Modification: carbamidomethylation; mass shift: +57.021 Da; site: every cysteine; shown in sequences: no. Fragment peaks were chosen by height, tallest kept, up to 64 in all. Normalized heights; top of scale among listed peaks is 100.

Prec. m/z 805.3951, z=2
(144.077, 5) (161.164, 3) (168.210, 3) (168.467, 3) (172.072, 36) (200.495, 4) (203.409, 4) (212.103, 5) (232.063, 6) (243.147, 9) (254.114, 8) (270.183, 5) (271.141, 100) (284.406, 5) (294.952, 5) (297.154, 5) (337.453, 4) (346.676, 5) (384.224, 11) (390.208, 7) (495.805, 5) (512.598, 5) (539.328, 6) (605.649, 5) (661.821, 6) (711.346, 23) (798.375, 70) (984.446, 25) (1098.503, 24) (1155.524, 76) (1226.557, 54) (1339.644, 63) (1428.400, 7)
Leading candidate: NGVLAGNWSGTYTGGR
Posterior probability: 0.99
Could also be: none found
Chemical formula: C69H104N22O23
Calculated mass: 1608.7645 Da
Precursor error: +6.9 ppm
Backbone bonds with an ion: 9 of 15
From protein: Protein-glutamine gamma-glutamyltransferase E (TGM3, Q08188)
Species: Homo sapiens
Ions assigned: 390.21 [y4]; 711.35 [y7 +GTY]; 798.38 [y8 +S]; 984.45 [y9 +W]; 1098.50 [y10 +N]; 1155.52 [y11 +G]; 1226.56 [y12 +A]; 1339.64 [y13 +L]; 172.07 [b2 +NG]; 271.14 [b3 +V]; 384.22 [b4 +L]; 661.82 [y13-NH3²⁺]; 254.11 [b3-NH3]; 144.08 [a2]; 243.15 [a3]; 270.18 [internal GVL]

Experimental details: The sample material stems from Homo sapiens. Fragmentation was done with HCD.